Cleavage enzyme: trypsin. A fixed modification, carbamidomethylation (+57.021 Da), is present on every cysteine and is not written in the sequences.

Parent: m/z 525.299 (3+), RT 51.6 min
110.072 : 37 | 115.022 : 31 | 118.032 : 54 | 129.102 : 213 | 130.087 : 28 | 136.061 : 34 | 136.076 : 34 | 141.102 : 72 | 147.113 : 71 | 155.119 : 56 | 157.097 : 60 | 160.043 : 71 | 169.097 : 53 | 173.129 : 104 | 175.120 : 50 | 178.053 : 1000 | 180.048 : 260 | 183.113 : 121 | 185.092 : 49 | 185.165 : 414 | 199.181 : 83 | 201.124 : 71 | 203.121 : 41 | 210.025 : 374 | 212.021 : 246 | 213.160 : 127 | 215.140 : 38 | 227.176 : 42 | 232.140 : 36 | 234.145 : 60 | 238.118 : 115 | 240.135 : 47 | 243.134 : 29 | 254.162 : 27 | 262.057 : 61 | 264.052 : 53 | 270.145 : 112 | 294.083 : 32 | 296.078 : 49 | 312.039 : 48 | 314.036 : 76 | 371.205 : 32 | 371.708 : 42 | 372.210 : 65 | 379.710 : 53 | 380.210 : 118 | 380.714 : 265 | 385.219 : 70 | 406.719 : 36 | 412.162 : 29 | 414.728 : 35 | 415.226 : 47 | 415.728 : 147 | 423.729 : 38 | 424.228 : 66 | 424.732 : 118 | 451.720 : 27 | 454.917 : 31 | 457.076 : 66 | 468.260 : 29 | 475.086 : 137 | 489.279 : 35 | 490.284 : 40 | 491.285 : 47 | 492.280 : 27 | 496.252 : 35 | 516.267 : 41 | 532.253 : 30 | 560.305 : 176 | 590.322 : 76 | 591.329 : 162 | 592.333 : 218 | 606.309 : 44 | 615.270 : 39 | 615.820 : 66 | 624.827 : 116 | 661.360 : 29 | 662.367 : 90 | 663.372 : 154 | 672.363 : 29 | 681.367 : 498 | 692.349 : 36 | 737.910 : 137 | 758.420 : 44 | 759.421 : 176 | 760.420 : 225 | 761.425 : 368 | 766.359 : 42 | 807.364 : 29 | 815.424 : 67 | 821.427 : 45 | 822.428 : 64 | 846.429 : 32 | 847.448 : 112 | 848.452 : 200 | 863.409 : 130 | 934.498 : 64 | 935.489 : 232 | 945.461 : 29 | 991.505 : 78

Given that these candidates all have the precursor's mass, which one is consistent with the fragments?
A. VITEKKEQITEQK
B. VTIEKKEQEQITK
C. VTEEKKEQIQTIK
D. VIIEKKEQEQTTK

D fits best.

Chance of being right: 99%
Fragment annotation:
y11(2+): 681.367
a2: 185.165
y1-H2O: 129.102
y9(2+): 560.305
y12(2+): 737.910
y7: 863.409
b2: 213.160
y10(2+): 624.827
y8: 991.505
y1: 147.113
y10-H2O(2+): 615.820
y5: 606.309
y8(2+): 496.252
y11-H2O(2+): 672.363
y1-NH3: 130.087